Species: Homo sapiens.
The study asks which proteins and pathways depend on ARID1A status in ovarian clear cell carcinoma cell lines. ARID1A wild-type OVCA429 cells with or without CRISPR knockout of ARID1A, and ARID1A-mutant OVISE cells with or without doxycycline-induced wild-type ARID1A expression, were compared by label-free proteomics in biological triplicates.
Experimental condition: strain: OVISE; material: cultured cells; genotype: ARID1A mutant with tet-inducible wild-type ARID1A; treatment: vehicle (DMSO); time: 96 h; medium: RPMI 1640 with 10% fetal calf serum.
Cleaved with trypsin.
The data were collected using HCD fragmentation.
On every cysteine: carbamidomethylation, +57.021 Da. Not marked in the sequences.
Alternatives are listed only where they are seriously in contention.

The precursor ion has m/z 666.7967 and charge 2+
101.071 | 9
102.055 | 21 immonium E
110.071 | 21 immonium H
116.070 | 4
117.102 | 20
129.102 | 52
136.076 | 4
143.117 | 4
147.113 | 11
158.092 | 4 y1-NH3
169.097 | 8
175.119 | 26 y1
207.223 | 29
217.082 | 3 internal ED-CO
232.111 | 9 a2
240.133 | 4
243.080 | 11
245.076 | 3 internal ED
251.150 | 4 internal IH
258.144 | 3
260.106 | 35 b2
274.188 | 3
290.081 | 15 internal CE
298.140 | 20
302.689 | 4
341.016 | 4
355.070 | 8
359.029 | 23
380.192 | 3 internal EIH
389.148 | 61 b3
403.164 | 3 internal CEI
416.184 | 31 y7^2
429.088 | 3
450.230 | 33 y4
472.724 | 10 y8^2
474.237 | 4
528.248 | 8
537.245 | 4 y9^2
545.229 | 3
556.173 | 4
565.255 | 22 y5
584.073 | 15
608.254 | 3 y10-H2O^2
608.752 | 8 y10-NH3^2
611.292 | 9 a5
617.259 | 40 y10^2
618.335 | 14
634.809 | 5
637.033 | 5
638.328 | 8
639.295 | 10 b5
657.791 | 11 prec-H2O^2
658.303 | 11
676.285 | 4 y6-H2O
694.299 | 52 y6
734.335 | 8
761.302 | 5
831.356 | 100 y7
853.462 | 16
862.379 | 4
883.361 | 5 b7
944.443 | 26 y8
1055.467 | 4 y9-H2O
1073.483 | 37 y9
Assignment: VCEIHEDSSTR (99%)
Formula: C52H85N17O22S
Monoisotopic mass: 1331.5776 Da
Precursor error: +1.0 ppm
Intensity explained: 65%
Backbone bonds with an ion: 8 of 10
Organism: Homo sapiens
Observed mass: 1331.579 Da
Residues the ladder does not order: S8-T10